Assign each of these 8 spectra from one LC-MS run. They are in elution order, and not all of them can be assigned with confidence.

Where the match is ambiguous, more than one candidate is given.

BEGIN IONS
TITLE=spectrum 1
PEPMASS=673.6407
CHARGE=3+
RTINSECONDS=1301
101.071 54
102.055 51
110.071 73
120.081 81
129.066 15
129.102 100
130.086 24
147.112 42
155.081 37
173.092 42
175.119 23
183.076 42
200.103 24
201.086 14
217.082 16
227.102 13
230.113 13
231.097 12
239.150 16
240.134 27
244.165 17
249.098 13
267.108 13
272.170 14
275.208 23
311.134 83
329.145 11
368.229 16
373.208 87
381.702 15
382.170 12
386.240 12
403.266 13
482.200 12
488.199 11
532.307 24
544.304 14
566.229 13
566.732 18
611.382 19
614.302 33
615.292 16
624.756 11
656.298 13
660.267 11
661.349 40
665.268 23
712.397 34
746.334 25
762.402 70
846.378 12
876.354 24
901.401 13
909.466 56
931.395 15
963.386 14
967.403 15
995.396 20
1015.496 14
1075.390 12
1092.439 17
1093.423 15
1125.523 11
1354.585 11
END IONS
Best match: EAQAQHN(deam)NSEFTEEQKK - 0.55; EAQAQHNN(deam)SEFTEEQKK - 0.45
Annotated peaks, assuming the first:
101.071: imm(Q)
102.055: a1
110.071: imm(H)
120.081: imm(F)
129.102: y1-H2O
130.086: y1-NH3
147.112: y1
173.092: a2
183.076: b2-H2O
200.103: internal AQ
201.086: b2
217.082: internal SE
231.097: internal TE
275.208: y2
311.134: b3-H2O
329.145: b3
381.702: y6++
382.170: b4-H2O
386.240: y3-NH3
403.266: y3
482.200: b9-H2O++
488.199: internal TEEQ
532.307: y4
661.349: y5
746.334: y12++
762.402: y6
876.354: b8-H2O
901.401: y15-NH3++
909.466: y7
963.386: b9-H2O
1092.439: b10-H2O
1093.423: b10-NH3

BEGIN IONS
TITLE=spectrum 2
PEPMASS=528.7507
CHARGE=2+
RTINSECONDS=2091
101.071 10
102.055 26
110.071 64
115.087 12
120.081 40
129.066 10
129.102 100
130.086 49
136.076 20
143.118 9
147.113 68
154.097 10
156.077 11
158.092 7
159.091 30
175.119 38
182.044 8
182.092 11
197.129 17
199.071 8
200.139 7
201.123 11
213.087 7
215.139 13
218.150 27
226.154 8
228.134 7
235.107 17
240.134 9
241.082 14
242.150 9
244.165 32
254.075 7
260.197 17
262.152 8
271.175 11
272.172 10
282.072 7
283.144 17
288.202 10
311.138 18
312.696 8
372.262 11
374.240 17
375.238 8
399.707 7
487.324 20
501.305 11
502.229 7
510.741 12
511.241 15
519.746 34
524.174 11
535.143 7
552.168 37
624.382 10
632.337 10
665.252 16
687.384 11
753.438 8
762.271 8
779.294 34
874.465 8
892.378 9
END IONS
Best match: EEE(-h2o)WEKPK - 0.65; EE(-h2o)EWEKPK - 0.15; E(-h2o)EEWEKPK - 0.15
Annotated peaks, assuming the first:
102.055: a1
129.102: y1-H2O
130.086: y1-NH3
147.113: y1
159.091: imm(W)
226.154: y2-H2O
241.082: b2-H2O
242.150: y4-H2O++
244.165: y2
372.262: y3
399.707: y6++
501.305: y4
519.746: parent-H2O++
687.384: y5
892.378: b7-H2O

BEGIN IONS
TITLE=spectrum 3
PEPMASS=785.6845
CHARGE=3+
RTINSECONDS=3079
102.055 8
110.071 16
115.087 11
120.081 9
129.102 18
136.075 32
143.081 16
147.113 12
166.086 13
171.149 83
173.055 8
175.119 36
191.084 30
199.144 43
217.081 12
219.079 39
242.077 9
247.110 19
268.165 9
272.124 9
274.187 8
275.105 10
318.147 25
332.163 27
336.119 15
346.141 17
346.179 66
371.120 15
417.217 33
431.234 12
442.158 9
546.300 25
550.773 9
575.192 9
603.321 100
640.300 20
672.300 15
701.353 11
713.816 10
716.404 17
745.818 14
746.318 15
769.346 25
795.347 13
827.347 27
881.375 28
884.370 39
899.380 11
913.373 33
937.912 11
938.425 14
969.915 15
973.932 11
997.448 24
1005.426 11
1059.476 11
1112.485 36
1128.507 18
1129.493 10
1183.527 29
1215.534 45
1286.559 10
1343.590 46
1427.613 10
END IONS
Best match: not identified

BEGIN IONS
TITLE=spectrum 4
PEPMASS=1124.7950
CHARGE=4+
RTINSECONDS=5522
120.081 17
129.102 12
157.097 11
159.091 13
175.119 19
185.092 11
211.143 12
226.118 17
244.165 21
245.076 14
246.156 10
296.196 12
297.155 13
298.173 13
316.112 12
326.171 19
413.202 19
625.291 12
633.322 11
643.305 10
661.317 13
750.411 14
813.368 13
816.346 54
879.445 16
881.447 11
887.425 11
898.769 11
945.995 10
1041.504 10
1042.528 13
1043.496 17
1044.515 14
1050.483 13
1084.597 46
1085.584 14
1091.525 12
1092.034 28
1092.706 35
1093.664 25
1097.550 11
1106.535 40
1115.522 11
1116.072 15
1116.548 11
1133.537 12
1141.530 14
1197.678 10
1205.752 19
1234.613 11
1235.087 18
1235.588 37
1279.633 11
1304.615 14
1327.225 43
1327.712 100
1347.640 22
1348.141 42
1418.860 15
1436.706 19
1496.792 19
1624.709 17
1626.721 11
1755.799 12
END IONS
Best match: SPIDTFPTDPIKESSWPQGFGQLTQLGMEQ(deam)HYELGEYIR - 0.60; SPIDTFPTDPIKESSWPQGFGQLTQ(deam)LGMEQHYELGEYIR - 0.10; SPIDTFPTDPIKESSWPQGFGQ(deam)LTQLGMEQHYELGEYIR - 0.05
Annotated peaks, assuming the first:
120.081: imm(F)
157.097: a2
159.091: imm(W)
175.119: y1
185.092: b2
298.173: b3
326.171: internal PID
413.202: b4
633.322: a6
643.305: b6-H2O
661.317: b6
750.411: y6
813.368: y13++
879.445: y7
1042.528: y8
1133.537: y19++
1235.588: y21++
1348.141: y23++

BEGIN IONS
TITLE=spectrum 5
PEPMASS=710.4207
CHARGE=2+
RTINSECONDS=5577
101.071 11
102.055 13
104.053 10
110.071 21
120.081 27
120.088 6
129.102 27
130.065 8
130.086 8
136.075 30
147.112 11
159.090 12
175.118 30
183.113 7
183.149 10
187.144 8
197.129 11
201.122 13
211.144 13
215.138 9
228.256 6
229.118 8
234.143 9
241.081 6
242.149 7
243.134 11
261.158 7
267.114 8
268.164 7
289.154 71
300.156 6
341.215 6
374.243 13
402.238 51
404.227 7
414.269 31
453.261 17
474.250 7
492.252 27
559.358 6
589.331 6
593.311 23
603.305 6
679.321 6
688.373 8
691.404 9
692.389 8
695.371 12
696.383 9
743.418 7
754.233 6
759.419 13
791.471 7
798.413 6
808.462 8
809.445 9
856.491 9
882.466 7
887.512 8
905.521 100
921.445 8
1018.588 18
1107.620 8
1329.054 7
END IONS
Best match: (fo)-FLIIPLGSHPVAK - 0.85
Annotated peaks:
110.071: imm(H)
120.081: imm(F)
129.102: y1-H2O
130.086: y1-NH3
147.112: y1
183.149: internal IP-CO
197.129: internal PV
201.122: y2-NH3
211.144: internal IP
261.158: a2
268.164: internal PLG
289.154: b2
374.243: a3
402.238: b3
414.269: y4
453.261: y9++
492.252: internal PLGSH
695.371: y7
808.462: y8
887.512: y9-H2O
905.521: y9
1018.588: y10

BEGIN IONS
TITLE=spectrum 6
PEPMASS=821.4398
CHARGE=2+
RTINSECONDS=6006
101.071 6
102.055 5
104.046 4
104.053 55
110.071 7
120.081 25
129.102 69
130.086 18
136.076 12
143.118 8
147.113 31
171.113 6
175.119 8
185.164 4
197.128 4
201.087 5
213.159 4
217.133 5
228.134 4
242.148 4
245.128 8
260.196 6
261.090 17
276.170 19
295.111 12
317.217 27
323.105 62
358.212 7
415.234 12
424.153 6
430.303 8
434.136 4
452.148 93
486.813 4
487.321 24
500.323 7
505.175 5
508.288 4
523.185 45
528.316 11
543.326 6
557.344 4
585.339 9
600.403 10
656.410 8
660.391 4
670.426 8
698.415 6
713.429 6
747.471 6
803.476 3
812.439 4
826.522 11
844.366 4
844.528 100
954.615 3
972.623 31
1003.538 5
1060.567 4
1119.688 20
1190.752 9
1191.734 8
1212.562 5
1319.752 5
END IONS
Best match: (fo)-YMEAFKPFLGIGLK - 0.90
Annotated peaks:
102.055: imm(E)
104.053: imm(M)
120.081: imm(F)
129.102: y1-H2O
130.086: y1-NH3
136.076: imm(Y)
143.118: internal LG-CO
147.113: y1
171.113: internal LG
201.087: internal EA
217.133: internal PF-CO
228.134: internal GIG
245.128: internal PF
260.196: y2
261.090: internal ME
276.170: internal FK
295.111: a2
317.217: y3
323.105: b2
358.212: internal PFL
415.234: internal PFLG
424.153: a3
430.303: y4
434.136: b3-H2O
452.148: b3
486.813: y9++
487.321: y5
505.175: b4-H2O
523.185: b4
528.316: internal PFLGI
585.339: internal PFLGIG
600.403: y6
660.391: y12++
747.471: y7
812.439: parent-H2O++
844.528: y8
972.623: y9
1119.688: y10
1212.562: b10
1319.752: y12

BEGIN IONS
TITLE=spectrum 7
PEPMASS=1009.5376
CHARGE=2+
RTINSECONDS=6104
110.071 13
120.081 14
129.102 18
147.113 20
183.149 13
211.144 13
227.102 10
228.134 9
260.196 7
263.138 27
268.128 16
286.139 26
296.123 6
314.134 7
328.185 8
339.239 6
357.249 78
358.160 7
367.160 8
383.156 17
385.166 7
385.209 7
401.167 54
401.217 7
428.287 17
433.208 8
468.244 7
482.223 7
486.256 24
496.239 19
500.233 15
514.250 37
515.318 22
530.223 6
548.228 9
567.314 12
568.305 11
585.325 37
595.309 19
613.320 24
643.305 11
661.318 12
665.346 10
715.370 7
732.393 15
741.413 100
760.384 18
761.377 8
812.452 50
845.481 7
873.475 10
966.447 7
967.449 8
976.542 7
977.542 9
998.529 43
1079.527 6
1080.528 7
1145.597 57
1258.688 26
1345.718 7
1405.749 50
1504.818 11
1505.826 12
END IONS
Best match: K(fo)EDLVFIFWAPESAPLK - 0.75; (fo)-KEDLVFIFWAPESAPLK - 0.15
Annotated peaks, assuming the first:
120.081: imm(F)
129.102: a1
147.113: y1
183.149: internal PL-CO
211.144: internal PL
227.102: internal PE
260.196: y2
268.128: b2-H2O
286.139: b2
296.123: internal PES-H2O
314.134: internal PES
328.185: internal DLV
339.239: y3-H2O
357.249: y3
358.160: internal EDL
383.156: b3-H2O
401.167: b3
428.287: y4
482.223: internal PESAP
486.256: a4
496.239: b4-H2O
514.250: b4
515.318: y5
585.325: a5
595.309: b5-H2O
613.320: b5
732.393: a6
741.413: y7
760.384: b6
812.452: y8
845.481: a7
873.475: b7
998.529: y9
1145.597: y10
1258.688: y11
1405.749: y12
1504.818: y13
1505.826: y13 isotope

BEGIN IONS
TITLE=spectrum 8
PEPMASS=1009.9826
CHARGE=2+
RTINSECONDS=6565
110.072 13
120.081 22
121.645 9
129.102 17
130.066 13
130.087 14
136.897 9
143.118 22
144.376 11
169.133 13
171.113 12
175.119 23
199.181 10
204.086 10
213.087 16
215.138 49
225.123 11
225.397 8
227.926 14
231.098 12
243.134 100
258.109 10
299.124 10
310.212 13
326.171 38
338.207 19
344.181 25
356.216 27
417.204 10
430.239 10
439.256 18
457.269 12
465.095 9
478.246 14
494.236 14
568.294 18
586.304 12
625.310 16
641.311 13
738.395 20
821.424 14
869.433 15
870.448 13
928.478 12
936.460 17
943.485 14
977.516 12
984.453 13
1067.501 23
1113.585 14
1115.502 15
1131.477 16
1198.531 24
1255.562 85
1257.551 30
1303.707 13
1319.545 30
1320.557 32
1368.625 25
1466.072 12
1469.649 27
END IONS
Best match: ELLETLGM(ox)MDMLFATMR as its M+1 isotope - 0.85; ELLETLGMM(ox)DMLFATMR as its M+1 isotope - 0.10
Annotated peaks, assuming the first:
120.081: imm(F)
175.119: y1
215.138: a2
225.123: b2-H2O
243.134: b2
326.171: internal LET-H2O
338.207: b3-H2O
344.181: internal LET
356.216: b3
478.246: y4
568.294: b5-H2O
586.304: b5
625.310: y5
738.395: y6
869.433: y7
984.453: y8
1115.502: y9
1198.531: y10-CH4SO
1255.562: y11-CH4SO
1319.545: y11
1320.557: y11 isotope

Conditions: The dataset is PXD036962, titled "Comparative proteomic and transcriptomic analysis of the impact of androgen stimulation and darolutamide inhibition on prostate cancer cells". Material from Homo sapiens was analysed. Experimental condition: strain: VCaP; material: prostate cancer cell line. Protein digestion was performed with trypsin. Instrument used: Q Exactive Plus. Fragmentation used: HCD.